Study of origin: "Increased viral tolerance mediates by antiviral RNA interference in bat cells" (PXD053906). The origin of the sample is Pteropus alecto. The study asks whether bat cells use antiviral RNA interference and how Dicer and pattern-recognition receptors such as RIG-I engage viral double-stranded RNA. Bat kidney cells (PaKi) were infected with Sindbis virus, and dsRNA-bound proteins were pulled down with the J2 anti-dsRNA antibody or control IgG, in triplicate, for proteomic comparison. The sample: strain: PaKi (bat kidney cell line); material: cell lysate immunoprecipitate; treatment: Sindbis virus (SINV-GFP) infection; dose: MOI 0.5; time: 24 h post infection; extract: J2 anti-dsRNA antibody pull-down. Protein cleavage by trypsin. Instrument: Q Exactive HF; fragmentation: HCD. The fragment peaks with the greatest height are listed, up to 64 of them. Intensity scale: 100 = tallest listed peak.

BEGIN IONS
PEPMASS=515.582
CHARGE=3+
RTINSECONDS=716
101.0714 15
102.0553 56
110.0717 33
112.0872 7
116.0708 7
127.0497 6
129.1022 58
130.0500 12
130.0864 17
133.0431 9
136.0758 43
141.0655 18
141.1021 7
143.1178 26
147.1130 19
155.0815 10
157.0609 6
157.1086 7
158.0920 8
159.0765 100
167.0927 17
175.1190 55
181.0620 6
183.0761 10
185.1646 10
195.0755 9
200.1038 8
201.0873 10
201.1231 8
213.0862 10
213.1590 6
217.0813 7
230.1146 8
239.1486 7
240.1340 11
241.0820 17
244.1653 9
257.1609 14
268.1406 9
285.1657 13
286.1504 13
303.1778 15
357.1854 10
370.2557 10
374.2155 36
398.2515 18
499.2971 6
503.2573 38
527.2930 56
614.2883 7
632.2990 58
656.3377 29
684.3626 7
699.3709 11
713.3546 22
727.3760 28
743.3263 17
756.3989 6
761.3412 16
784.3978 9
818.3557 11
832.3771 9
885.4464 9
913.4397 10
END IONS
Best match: RQLEE(cam)AEEEAQR, likely, 70%
Ion assignments: {"y5": 632.2990, "b4": 527.2930, "immonium E": 102.0553, "y1": 175.1190, "y4": 503.2573, "y3": 374.2155, "b5": 713.3546, "b3": 398.2515, "y6-H2O": 743.3263, "y6": 761.3412, "y2": 303.1778, "immonium Q": 101.0714, "b2": 285.1657, "y2-NH3": 286.1504, "b5(2+)": 357.1854, "a3": 370.2557, "b7": 913.4397, "y7": 832.3771, "b6": 784.3978, "b2-NH3": 268.1406, "a7": 885.4464, "y1-NH3": 158.0920, "y5-H2O": 614.2883, "immonium R-NH3": 112.0872, "y1-H2O": 157.1086, "a6": 756.3989, "a4": 499.2971}